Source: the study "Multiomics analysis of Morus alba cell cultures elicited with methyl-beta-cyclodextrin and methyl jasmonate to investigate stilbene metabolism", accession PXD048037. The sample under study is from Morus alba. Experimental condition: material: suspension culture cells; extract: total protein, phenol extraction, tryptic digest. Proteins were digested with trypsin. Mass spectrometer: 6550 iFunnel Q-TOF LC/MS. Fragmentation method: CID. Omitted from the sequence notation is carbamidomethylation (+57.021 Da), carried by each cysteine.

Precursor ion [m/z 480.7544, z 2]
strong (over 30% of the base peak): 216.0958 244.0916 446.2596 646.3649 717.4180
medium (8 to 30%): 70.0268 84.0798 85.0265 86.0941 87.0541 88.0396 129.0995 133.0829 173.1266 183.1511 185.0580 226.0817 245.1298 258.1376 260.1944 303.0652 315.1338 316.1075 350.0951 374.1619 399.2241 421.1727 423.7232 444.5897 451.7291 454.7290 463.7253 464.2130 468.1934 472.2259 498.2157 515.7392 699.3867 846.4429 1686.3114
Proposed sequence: NEASIGELK [99%]
Molecular formula: C40H69N11O16
Calculated mass: 959.4924 Da
Mass error: +1.9 ppm
Share of listed intensity explained: 50%
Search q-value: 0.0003
Observed mass: 959.494 Da
Order not fixed by the main ion series: S4-I5, G6-E7, L8-K9
Interpreted peaks: 244.0916 is b2 | 717.4180 is y7 | 446.2596 is y4 | 646.3649 is y6 | 216.0958 is a2 | 260.1944 is y2 | 87.0541 is a1 | 86.0941 is immonium L/I | 226.0817 is b2-18 | 498.2157 is b5-17 | 846.4429 is y8 | 315.1338 is b3 | 84.0798 is immonium K-17